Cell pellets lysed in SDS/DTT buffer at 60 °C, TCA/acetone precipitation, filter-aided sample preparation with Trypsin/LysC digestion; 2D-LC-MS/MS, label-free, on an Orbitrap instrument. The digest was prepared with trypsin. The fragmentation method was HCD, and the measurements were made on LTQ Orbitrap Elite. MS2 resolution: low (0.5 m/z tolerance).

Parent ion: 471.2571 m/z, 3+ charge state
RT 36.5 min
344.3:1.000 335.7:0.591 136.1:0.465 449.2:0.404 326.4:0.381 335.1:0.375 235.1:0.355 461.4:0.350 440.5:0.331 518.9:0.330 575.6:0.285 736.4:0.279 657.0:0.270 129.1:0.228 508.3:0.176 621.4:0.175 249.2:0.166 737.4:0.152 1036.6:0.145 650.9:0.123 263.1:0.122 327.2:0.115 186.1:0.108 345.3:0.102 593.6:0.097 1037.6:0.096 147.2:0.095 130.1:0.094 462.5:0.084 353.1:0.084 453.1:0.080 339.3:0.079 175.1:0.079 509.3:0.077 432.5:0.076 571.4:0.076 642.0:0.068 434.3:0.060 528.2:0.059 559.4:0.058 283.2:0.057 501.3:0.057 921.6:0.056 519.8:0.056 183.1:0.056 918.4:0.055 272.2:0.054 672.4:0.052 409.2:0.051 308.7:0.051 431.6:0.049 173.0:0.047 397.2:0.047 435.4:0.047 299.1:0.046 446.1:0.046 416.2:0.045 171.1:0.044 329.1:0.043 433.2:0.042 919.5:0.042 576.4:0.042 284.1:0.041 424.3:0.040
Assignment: VYIDGKDIYGLR (99%)
Elemental formula: C65H102N16O19; Monoisotopic mass: 1410.7507 Da; Backbone bonds with an ion: 9 of 11; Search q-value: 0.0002; Measured neutral mass: 1410.749 Da; Stretches of unproven order: G5-K6, G10-L11
Identified fragments:
- 175.1: y1
- 345.3: y3
- 508.3: y4
- 621.4: y5
- 736.4: y6
- 921.6: y8
- 461.4: y8++
- 1036.6: y9
- 518.9: y9++
- 575.6: y10++
- 657.0: y11++
- 263.1: b2
- 235.1: a2
- 453.1: b8++ or y8-NH3++
- 136.1: imm(Y)
- 509.3: y4 iso1
- 737.4: y6 iso1
- 1037.6: y9 iso1